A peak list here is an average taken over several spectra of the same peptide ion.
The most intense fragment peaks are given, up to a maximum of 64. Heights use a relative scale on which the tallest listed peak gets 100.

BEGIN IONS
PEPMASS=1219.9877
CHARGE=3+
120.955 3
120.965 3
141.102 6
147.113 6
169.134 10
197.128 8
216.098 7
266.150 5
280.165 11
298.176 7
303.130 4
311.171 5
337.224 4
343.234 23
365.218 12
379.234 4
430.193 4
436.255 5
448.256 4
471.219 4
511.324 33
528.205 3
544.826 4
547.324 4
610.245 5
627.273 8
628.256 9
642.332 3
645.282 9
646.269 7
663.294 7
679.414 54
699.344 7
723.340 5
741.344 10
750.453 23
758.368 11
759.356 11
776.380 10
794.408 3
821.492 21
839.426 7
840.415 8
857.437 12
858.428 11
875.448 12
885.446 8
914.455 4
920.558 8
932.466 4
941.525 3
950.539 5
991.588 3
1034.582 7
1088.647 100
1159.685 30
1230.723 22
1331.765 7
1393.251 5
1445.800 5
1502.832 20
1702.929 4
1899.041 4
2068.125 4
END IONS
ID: TNSSSSVLVGPLFGSSAPAPVTVGNTAAPAVAAPAPAPVK
Conf.: 99%
PTMs: none | Chemical formula: C163H265N43O52 | Theoretical neutral mass: 3656.9414 Da | Matched intensity: 78% | Bonds covered: 20 of 39 | Protein: Maltose operon periplasmic protein (malM, P03841) | Taxon: Escherichia coli | Residues the ladder does not order: T1-N2, S4-V7, P11-V23, P34-A35, P36-A37, P38-V39
Annotated peaks:
| m/z | ion |
|---|---|
| 147.11 | y1 |
| 169.13 | int(PV-28) |
| 197.13 | int(PV) |
| 216.10 | b2 |
| 266.15 | int(PAP) |
| 280.17 | int(PVT-18) |
| 298.18 | int(PVT) |
| 303.13 | b3 |
| 311.17 | int(AAPA) |
| 343.23 | y3 |
| 365.22 | int(PAPV) |
| 511.32 | y5 |
| 544.83 | y12^2 |
| 645.28 | b7-18 |
| 646.27 | b7-17 |
| 663.29 | b7 |
| 679.41 | y7 |
| 750.45 | y8 |
| 758.37 | b8-18 |
| 759.36 | b8-17 |
| 776.38 | b8 |
| 821.49 | y9 |
| 857.44 | b9-18 |
| 858.43 | b9-17 |
| 875.45 | b9 |
| 914.46 | b10-18 |
| 920.56 | y10 |
| 932.47 | b10 |
| 941.53 | y21-17^2 |
| 991.59 | y11 |
| 1088.65 | y12 |
| 1159.69 | y13 |
| 1230.72 | y14 |
| 1331.77 | y15 |
| 1445.80 | y16 |
| 1502.83 | y17 |

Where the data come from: The sample was obtained from Escherichia coli. MS2 fragmentation method: HCD.